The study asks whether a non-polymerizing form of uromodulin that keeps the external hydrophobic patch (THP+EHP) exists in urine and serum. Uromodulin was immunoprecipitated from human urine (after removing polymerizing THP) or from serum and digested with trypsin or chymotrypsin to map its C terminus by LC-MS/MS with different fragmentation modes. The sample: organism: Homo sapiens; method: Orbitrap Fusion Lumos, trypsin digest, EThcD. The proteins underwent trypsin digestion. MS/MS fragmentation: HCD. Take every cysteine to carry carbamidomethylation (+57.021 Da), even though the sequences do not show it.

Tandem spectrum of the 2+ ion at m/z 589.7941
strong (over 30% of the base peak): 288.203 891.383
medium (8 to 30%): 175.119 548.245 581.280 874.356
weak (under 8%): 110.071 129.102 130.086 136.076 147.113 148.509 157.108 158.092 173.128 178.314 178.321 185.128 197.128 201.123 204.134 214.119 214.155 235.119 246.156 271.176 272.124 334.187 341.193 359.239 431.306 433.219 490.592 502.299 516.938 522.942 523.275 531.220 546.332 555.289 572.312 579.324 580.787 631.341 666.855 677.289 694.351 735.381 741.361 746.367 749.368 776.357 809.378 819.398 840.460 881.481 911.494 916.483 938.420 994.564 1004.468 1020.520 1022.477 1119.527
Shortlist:
  RFEDEVDLR, near certain
Modifications: none | Chemical formula: C50H79N15O18 | Intensity explained: 70% | Backbone bonds with an ion: 7 of 8 | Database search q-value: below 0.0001 | Observed mass: 1177.574 Da | Residues the ladder does not order: F2-E3
Fragment ions: 157.108 [y1-H2O+], 158.092 [y1-NH3+], 175.119 [y1+], 271.176 [y2-NH3+], 288.203 [y2+], 433.219 [b3+], 502.299 [y4+], 531.220 [b4-NH3+], 548.245 [b4+], 580.787 [prec-H2O++], 581.280 [prec-NH3++], 631.341 [y5+], 677.289 [b5+], 746.367 [y6+], 776.357 [b6+], 874.356 [b7-NH3+], 891.383 [b7+], 1004.468 [b8+], 1022.477 [y8+]